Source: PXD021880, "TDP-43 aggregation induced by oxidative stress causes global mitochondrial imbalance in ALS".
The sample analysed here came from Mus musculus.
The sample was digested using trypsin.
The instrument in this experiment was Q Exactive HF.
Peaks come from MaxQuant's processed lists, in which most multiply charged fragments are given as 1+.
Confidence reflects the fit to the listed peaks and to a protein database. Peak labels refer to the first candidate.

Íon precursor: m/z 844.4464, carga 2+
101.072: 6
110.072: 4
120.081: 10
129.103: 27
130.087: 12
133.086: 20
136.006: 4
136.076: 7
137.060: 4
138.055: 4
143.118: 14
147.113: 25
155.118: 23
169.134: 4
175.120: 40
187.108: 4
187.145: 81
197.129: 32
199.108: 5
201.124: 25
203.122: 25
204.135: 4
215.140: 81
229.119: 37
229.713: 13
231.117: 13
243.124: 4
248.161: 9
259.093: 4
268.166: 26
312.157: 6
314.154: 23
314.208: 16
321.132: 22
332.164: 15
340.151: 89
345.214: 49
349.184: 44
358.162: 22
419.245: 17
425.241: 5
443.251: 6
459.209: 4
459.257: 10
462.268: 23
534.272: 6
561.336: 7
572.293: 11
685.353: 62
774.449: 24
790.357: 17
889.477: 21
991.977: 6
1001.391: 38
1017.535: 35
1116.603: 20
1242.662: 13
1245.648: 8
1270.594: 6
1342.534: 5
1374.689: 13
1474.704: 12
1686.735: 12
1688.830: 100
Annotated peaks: 340.15 = int. VEE-H2O; 187.15 = a2; 215.14 = b2; 349.18 = y3; 175.12 = y1; 1017.54 = y9; 197.13 = b2-H2O; 774.45 = y7; 462.27 = y4; 358.16 = int. VEE; 889.48 = y8; 1116.60 = y10; 314.21 = b3; 1374.69 = y12; 572.29 = b5; 1245.65 = y11; 561.34 = y5; 101.07 = immonium Q; 443.25 = b4; 425.24 = b4-H2O
Candidates:
#1 TIVEEVQDGK(+27.99)VISSR - 90%
Elemental formula: C71H122N20O27
Theoretical neutral mass: 1686.8788 Da
Cleavages seen: 11 of 14
Order taken from the database: T1-I2, G9-K10